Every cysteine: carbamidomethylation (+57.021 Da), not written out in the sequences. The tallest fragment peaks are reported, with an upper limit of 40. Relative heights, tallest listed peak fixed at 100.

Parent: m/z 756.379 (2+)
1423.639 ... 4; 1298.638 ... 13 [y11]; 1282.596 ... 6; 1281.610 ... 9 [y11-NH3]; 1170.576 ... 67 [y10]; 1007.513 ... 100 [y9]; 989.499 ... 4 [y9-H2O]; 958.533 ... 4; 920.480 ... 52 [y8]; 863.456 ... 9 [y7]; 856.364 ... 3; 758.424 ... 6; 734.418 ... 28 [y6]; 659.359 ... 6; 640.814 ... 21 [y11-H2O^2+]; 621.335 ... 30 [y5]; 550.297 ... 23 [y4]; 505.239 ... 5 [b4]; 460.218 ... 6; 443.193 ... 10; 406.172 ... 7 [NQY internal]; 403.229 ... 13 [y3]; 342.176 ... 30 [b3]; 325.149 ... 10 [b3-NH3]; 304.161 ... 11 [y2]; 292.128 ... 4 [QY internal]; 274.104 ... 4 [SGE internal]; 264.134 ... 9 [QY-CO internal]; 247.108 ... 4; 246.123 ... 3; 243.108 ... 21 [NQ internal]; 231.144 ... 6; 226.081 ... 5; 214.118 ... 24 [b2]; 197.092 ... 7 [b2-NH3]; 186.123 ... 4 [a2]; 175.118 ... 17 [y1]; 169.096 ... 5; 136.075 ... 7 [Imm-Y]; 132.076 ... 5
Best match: VNQYSGELAFVER
P(correct): 0.99
Matched intensity: 88% | Bonds covered: 11 of 12 | Order taken from the database: V1-N2

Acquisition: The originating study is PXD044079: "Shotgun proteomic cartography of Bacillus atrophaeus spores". Source organism: Bacillus atrophaeus ATCC 9372. Sample details: strain: ATCC 9372; material: spores; extract: SDS-PAGE single band, trypsin digest. For digestion, trypsin was used. Mass spectrometer used: Q Exactive HF.